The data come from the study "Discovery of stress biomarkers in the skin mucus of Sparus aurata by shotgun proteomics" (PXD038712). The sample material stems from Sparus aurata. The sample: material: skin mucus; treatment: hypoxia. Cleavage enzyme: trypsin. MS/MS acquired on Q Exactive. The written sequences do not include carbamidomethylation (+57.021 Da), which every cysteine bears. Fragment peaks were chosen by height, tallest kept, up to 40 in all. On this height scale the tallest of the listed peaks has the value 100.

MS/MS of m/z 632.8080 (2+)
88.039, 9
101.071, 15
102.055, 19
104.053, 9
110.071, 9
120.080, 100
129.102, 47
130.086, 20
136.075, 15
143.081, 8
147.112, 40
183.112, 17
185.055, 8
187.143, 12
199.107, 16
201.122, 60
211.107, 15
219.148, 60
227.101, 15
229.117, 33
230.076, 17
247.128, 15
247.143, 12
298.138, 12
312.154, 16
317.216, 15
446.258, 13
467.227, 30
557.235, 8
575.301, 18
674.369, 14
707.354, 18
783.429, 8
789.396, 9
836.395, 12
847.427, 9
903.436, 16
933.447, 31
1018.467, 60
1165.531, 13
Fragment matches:
y1: 147.112
y3: 317.216
y4: 446.258
y5: 575.301
y6: 674.369
y7: 789.396
y8: 903.436
y9: 1018.467
y10: 1165.531
b2: 247.143
y1-H2O: 129.102
y1-NH3: 130.086
a2: 219.148
VE-CO internal: 201.122
VE-H2O internal: 211.107
VE internal: 229.117
DN internal: 230.076
Imm-D: 88.039
Imm-E: 102.055
Imm-F: 120.080
Call: VFDNDVEEGLK
P(correct): 99%
Alternatives: nothing close
Mods: none
Elemental formula: C55H85N13O21
Monoisotopic mass: 1263.5983 Da
Error: +2.5 ppm
Explained intensity: 67%
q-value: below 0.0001
Protein's organism: Sparus aurata
Order taken from the database: G9-L10